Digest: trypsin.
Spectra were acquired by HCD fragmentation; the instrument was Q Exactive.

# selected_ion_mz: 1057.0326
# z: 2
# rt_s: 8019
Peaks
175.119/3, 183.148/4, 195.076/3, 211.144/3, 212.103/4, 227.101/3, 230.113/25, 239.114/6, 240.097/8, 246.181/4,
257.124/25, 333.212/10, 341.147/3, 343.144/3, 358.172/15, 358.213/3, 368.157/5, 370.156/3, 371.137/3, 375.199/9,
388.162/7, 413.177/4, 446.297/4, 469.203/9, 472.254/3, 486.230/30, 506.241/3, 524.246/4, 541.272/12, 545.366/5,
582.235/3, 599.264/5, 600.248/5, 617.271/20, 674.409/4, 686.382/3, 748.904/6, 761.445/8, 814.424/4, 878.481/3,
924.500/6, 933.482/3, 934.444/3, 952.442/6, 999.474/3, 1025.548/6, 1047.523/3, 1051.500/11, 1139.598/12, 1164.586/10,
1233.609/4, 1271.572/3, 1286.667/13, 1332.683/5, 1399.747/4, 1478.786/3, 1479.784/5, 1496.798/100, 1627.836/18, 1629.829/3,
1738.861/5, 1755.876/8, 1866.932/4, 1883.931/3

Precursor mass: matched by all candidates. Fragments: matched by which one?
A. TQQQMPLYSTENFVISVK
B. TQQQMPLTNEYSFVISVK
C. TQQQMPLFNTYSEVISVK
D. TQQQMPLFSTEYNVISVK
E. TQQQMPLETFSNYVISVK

TQQQMPLFNTYSEVISVK, choice C. Totals of matched b and y ions: 16 for A, 16 for B, 19 for C, 17 for D and 16 for E.

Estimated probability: 0.99
Peak labels: 246.18 (y2 +VK), 333.21 (y3 +S), 446.30 (y4 +I), 545.37 (y5 +V), 674.41 (y6 +E), 761.45 (y7 +S), 924.50 (y8 +Y), 1025.55 (y9 +T), 1139.60 (y10 +N), 1286.67 (y11 +F), 1399.75 (y12 +L), 1496.80 (y13 +P), 748.90 (y13++), 1627.84 (y14 +M), 814.42 (y14++), 230.11 (b2 +TQ), 358.17 (b3 +Q), 486.23 (b4 +Q), 617.27 (b5 +M), 1478.79 (y13-H2O), 1479.78 (y13-NH3), 1738.86 (y15-NH3), 1866.93 (y16-NH3), 933.48 (y16-H2O++), 212.10 (b2-H2O), 341.15 (b3-NH3), 469.20 (b4-NH3), 599.26 (b5-H2O), 600.25 (b5-NH3), 183.15 (PL-CO internal), 211.14 (PL internal), 257.12 (QQ internal), 358.21 (PLF internal), 388.16 (QQM internal), 472.25 (PLFN internal)